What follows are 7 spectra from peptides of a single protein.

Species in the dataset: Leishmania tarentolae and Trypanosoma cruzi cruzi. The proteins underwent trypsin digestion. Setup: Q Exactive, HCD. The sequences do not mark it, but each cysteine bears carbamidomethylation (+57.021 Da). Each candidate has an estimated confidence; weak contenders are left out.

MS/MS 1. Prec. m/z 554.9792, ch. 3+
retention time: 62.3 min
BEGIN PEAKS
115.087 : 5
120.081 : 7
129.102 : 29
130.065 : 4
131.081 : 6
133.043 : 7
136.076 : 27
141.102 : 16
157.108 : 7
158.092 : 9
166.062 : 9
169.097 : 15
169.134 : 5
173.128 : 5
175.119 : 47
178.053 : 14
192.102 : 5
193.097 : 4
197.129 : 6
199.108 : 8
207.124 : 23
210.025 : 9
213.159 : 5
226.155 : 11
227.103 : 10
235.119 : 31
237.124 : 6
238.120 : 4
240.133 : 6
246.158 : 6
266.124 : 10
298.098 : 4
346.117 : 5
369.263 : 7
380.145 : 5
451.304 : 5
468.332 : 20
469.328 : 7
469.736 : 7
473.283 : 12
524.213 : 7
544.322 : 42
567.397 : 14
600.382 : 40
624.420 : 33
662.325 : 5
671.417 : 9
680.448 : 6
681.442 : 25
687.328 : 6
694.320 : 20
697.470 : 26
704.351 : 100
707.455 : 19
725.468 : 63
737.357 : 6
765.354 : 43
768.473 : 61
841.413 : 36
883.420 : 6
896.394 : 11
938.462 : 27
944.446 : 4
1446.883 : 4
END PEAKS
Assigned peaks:
y_1+ +R 175.119
y_2+ +A 246.158
y_4+ +NI 473.283
y_5+ +A 544.322
y_6+ +C 704.351
y_7+ +H 841.413
y_8+ +P 938.462
y_8++ 469.736
b_3+ +RVL 369.263
b_4+ +V 468.332
b_5+ +V 567.397
b_6+ +G 624.420
b_7+ +T 725.468
y_1-H2O+ 157.108
y_1-NH3+ 158.092
y_6-NH3+ 687.328
b_2-NH3++ 120.081
b_4-NH3+ 451.304
b_4-NH3++ 226.155
b_7-H2O+ 707.455
a_7+ 697.470
int TP 199.108
int PH-CO 207.124
int VL 213.159
int PH 235.119
int HC 298.098
int CAN 346.117
Imm-C(cam) 133.043
Proposed peptides:
1. RVLVVGTPHCANIAR [99%]

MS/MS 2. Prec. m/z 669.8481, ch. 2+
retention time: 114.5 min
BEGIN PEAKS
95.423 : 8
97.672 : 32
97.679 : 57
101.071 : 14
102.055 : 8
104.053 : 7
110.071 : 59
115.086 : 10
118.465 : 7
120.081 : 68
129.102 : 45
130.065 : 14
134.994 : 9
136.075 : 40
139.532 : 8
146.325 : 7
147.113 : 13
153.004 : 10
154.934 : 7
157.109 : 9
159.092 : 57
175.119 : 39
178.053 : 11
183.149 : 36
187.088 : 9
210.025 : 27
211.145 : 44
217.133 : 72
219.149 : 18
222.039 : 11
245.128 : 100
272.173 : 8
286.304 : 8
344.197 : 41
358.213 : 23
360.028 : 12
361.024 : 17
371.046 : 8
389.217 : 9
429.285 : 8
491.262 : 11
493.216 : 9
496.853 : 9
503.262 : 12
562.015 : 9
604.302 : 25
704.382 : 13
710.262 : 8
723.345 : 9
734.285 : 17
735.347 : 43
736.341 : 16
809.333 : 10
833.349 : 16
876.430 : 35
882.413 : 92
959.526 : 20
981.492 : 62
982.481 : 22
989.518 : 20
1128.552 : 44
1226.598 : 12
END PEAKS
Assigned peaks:
y_1+ +K 147.113
y_4+ +GGQ 389.217
y_5+ +N 503.262
y_6+ +T 604.302
y_7+ +M 735.347
y_8+ +F 882.413
y_9+ +V 981.492
y_10+ +F 1128.552
b_2+ +IP 211.145
b_3+ +F 358.213
y_1-H2O+ 129.102
a_2+ 183.149
int PFV 344.197
Imm-Q 101.071
Imm-M 104.053
Imm-F 120.081
Proposed peptides:
1. IPFVFMTNGGQK [99%]

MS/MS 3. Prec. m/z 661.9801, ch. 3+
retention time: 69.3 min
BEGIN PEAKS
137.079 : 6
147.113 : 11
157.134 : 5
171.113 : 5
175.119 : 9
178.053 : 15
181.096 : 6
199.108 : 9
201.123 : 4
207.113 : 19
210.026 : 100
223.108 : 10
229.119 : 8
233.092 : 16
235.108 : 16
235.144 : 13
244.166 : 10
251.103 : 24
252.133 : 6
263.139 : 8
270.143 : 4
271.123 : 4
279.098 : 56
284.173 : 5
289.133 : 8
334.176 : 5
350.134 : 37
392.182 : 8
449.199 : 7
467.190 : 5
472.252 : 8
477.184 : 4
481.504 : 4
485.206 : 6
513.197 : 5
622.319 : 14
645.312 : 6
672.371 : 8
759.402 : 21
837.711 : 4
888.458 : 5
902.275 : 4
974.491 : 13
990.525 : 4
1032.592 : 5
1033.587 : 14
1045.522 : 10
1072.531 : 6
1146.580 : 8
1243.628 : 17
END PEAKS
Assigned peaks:
y_1+ +K 147.113
y_2+ +H 284.173
y_4+ +ST 472.252
y_6+ +SL 672.371
y_7+ +S 759.402
y_9+ +SQ 974.491
y_10+ +A 1045.522
y_11+ +T 1146.580
y_12+ +P 1243.628
y_12++ 622.319
b_2+ +YD 279.098
b_3+ +A 350.134
b_4+ +Y 513.197
a_2+ 251.103
a_4+ 485.206
int PTA-H2O 252.133
int PTA 270.143
int AYV 334.176
int YVE 392.182
Proposed peptides:
1. YDAYVEPTASQSSLSTHK [99%]

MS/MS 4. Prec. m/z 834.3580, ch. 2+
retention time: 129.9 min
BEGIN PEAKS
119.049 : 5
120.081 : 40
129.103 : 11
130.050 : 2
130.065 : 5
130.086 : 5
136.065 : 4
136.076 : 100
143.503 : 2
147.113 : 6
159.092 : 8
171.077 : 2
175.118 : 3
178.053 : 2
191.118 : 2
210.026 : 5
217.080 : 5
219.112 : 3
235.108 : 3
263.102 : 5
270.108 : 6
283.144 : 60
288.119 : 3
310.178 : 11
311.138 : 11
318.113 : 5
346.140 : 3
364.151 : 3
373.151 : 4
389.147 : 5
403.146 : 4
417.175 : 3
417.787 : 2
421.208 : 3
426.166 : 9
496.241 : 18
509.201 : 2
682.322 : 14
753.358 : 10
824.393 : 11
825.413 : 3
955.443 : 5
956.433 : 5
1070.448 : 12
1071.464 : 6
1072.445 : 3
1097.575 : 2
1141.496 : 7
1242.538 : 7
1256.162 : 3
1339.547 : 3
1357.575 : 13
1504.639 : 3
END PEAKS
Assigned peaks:
y_1+ +K 147.113
y_2+ +Y 310.178
y_4+ +GE 496.241
y_5+ +W 682.322
y_6+ +A 753.358
y_7+ +A 824.393
y_8+ +M 955.443
y_9+ +D 1070.448
y_10+ +A 1141.496
y_11+ +T 1242.538
y_12+ +D 1357.575
y_13+ +F 1504.639
b_2+ +YF 311.138
b_3+ +D 426.166
y_1-H2O+ 129.103
y_1-NH3+ 130.086
y_3-H2O+ 421.208
y_12-H2O+ 1339.547
b_4-H2O+ 509.201
a_2+ 283.144
int DT 217.080
int FD-CO 235.108
int FD 263.102
int DTA-H2O 270.108
int DTA 288.119
int ADM 318.113
int FDT-H2O 346.140
int FDT 364.151
int WGE 373.151
int ADMA 389.147
int DTAD 403.146
Imm-F 120.081
Imm-Y 136.076
Imm-W 159.092
Proposed peptides:
1. YFDTADMAAWGEYK [99%]

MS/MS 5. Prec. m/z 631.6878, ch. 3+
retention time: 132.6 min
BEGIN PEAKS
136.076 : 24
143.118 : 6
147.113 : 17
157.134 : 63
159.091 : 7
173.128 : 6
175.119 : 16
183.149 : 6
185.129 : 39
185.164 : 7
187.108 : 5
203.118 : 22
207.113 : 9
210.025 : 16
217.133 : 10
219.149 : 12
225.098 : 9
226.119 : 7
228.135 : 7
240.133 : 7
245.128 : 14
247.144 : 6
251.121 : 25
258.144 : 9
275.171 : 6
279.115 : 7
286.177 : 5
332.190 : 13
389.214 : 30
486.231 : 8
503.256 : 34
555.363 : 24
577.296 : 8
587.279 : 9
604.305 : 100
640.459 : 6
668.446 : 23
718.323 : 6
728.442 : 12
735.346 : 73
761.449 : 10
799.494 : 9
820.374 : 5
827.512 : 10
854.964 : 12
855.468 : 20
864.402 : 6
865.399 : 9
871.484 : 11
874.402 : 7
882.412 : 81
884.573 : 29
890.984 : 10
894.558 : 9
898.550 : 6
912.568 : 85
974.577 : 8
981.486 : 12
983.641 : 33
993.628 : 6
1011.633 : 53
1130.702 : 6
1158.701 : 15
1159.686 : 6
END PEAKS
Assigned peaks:
y_1+ +K 147.113
y_2+ +Q 275.171
y_3+ +G 332.190
y_4+ +G 389.214
y_5+ +N 503.256
y_6+ +T 604.305
y_7+ +M 735.346
y_8+ +F 882.412
y_9+ +V 981.486
y_15++ 854.964
b_2+ +LA 185.129
b_3+ +T 286.177
b_5+ +LR 555.363
b_6+ +I 668.446
b_8+ +PF 912.568
b_9+ +V 1011.633
b_10+ +F 1158.701
y_2-NH3+ 258.144
y_5-NH3+ 486.231
y_6-NH3+ 587.279
y_7-NH3+ 718.323
y_8-H2O+ 864.402
b_8-H2O+ 894.558
b_9-H2O+ 993.628
a_2+ 157.134
a_8+ 884.573
a_9+ 983.641
a_10+ 1130.702
int PF-CO 217.133
int FV-CO 219.149
int PF 245.128
int FV 247.144
int FM-CO 251.121
int FM 279.115
y_15++ M+1 855.468
Proposed peptides:
1. LATLRIPFVFMTNGGQK [99%]

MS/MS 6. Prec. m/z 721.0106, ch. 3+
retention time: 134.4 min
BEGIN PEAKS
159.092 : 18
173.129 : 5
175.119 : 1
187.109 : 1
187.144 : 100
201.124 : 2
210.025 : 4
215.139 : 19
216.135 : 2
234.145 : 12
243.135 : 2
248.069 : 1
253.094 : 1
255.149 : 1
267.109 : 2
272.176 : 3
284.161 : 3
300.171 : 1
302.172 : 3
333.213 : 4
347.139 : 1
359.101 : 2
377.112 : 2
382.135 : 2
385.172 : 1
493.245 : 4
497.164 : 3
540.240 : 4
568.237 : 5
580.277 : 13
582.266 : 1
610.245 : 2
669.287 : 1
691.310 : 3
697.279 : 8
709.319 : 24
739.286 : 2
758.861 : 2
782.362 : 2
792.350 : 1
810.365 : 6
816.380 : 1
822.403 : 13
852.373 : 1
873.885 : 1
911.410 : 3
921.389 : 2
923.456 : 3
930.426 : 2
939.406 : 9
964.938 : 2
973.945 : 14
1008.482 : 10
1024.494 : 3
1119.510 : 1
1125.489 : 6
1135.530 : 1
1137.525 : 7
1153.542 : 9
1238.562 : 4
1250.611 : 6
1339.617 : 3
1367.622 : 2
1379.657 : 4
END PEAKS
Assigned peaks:
y_2+ +SK 234.145
y_3+ +V 333.213
y_4+ +C 493.245
y_5+ +S 580.277
y_6+ +E 709.319
y_7+ +I 822.403
y_8+ +W 1008.482
y_9+ +E 1137.525
y_10+ +L 1250.611
y_11+ +E 1379.657
y_12++ +H 758.861
y_13++ +D 816.380
y_14++ +D 873.885
y_15++ +I 930.426
y_16++ +S 973.945
b_2+ +TL 215.139
b_3+ +S 302.172
b_7+ 782.362
b_8+ +E 911.410
b_9+ +L 1024.494
b_10+ +E 1153.542
b_11+ +W 1339.617
y_2-H2O+ 216.135
y_6-H2O+ 691.310
y_9-H2O+ 1119.510
y_16-H2O++ 964.938
b_3-H2O+ 284.161
b_10-H2O+ 1135.530
a_2+ 187.144
int LS-CO 173.129
int VS 187.109
int LS 201.124
int EL 243.135
int SC 248.069
int DH 253.094
int HE 267.109
int WI-CO 272.176
int WI 300.171
int SCV 347.139
int ESC-H2O 359.101
int ESC 377.112
int DHE 382.135
int DDHE 497.164
Imm-W 159.092
Proposed peptides:
1. TLSIDDHELEWIESCVSK [99%]

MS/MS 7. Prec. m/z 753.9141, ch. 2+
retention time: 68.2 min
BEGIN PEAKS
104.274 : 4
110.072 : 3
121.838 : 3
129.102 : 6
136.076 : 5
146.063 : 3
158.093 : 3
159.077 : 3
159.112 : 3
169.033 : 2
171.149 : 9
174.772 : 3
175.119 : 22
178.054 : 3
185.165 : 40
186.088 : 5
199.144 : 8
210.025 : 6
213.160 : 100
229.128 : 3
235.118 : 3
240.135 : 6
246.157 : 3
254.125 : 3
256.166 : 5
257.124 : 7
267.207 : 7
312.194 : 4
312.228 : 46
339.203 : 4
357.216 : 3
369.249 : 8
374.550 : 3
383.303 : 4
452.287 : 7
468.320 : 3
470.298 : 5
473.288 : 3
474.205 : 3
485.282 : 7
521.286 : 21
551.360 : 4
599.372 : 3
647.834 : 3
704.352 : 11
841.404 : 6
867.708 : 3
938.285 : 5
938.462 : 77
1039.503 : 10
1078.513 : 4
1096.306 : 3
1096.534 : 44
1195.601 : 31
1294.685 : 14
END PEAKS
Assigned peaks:
y_1+ +R 175.119
y_2+ +A 246.157
y_4+ +NI 473.288
y_6+ +CA 704.352
y_7+ +H 841.404
y_8+ +P 938.462
y_9+ +T 1039.503
y_10+ +G 1096.534
y_11+ +V 1195.601
y_12+ +V 1294.685
y_12++ 647.834
b_2+ +VL 213.160
b_3+ +V 312.228
b_5+ +VG 468.320
y_1-NH3+ 158.093
y_2-NH3+ 229.128
y_10-H2O+ 1078.513
b_6-H2O+ 551.360
a_2+ 185.165
int GT 159.077
int VV-CO 171.149
int AN 186.088
int VV 199.144
int PH 235.118
int VVG 256.166
int VVGT 357.216
int LVVG 369.249
Imm-H 110.072
Proposed peptides:
1. VLVVGTPHCANIAR [99%]

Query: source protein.
Uncharacterized protein (LtaPh_3543600, A0A640KT76, Leishmania tarentolae).

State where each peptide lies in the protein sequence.
YFDTADMAAWGEYK (105-118), YDAYVEPTASQSSLSTHK (161-178), LATLRIPFVFMTNGGQK (215-231), IPFVFMTNGGQK (220-231), RVLVVGTPHCANIAR (271-285), VLVVGTPHCANIAR (272-285), TLSIDDHELEWIESCVSK (484-501).

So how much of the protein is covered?
82 of 549 residues; coverage 15%.